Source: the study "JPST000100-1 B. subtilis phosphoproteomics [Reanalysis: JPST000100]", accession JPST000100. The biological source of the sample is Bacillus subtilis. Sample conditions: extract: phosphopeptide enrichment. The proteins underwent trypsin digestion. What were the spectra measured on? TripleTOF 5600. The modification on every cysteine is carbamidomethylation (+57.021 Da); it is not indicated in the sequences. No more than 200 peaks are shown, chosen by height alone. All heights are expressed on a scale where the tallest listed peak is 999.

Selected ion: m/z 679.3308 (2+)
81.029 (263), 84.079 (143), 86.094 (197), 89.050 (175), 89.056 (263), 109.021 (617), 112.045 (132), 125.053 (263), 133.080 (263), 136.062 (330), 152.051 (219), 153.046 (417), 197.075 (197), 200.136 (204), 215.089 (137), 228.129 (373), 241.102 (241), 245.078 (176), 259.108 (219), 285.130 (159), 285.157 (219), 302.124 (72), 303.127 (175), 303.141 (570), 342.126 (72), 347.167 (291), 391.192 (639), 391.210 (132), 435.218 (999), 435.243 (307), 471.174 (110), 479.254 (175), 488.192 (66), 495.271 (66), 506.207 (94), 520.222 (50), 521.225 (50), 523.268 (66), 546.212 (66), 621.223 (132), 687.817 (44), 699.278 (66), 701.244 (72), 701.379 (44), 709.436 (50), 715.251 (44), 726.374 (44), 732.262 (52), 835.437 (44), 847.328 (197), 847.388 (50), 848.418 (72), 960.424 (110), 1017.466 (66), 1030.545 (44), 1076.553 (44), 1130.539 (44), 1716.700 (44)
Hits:
1. NLGILPEDEDDK (90%)
Formula: C57H92N14O24; Protein: Immunity protein YezG (yezG, C0H3X4); Taxon: Bacillus subtilis; Precursor neutral mass: 1356.647 Da; Residues the ladder does not order: N1-L2, P6-D8, E9-K12
Ions assigned: 506.207 y4, 847.328 y7, 960.424 y8, 1130.539 y10, 285.157 b3, 488.192 y4-H2O, 732.262 y6-H2O, 835.437 b8-NH3, 200.136 a2, 86.094 imm. L/I